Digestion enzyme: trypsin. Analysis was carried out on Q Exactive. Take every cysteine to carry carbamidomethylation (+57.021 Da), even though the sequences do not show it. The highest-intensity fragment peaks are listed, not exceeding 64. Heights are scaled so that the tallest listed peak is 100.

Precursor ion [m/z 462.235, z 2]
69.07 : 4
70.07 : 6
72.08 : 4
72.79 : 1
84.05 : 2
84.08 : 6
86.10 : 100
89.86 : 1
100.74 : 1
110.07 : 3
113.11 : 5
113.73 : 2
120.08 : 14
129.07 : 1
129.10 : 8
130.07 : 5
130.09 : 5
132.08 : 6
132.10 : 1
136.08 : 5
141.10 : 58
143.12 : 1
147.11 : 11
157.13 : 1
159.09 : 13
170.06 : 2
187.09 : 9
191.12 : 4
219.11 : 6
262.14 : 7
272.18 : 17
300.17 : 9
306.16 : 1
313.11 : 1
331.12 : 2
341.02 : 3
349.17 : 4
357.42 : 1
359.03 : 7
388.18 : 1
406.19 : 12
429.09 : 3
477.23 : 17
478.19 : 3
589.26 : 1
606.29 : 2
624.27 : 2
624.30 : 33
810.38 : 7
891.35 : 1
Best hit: IWFAGSDK (confidence 0.99)
Modifications: none; Chemical formula: C44H62N10O12; Monoisotopic mass: 922.4549 Da; Share of listed intensity explained: 67%; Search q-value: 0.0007; Residues the ladder does not order: none
What each peak is:
69.07 : 4 "unassigned"
70.07 : 6 "unassigned"
72.08 : 4 "unassigned"
72.79 : 1 "unassigned"
84.05 : 2 "unassigned"
84.08 : 6 "imm(K-NH3)"
86.10 : 100 "imm(L/I)"
89.86 : 1 "unassigned"
100.74 : 1 "unassigned"
110.07 : 3 "unassigned"
113.11 : 5 "unassigned"
113.73 : 2 "unassigned"
120.08 : 14 "imm(F)"
129.07 : 1 "int AG"
129.10 : 8 "y1-H2O+"
130.07 : 5 "unassigned"
130.09 : 5 "y1-NH3+"
132.08 : 6 "unassigned"
132.10 : 1 "unassigned"
136.08 : 5 "unassigned"
141.10 : 58 "unassigned"
143.12 : 1 "unassigned"
147.11 : 11 "y1+"
157.13 : 1 "unassigned"
159.09 : 13 "imm(W)"
170.06 : 2 "unassigned"
187.09 : 9 "unassigned"
191.12 : 4 "int FA-CO"
219.11 : 6 "int FA"
262.14 : 7 "y2+"
272.18 : 17 "a2+"
300.17 : 9 "b2+"
306.16 : 1 "unassigned"
313.11 : 1 "unassigned"
331.12 : 2 "int AGSD"
341.02 : 3 "unassigned"
349.17 : 4 "y3+"
357.42 : 1 "unassigned"
359.03 : 7 "unassigned"
388.18 : 1 "y4-H2O+"
406.19 : 12 "y4+"
429.09 : 3 "unassigned"
477.23 : 17 "y5+"
478.19 : 3 "unassigned"
589.26 : 1 "unassigned"
606.29 : 2 "y6-H2O+"
624.27 : 2 "unassigned"
624.30 : 33 "y6+"
810.38 : 7 "y7+"
891.35 : 1 "unassigned"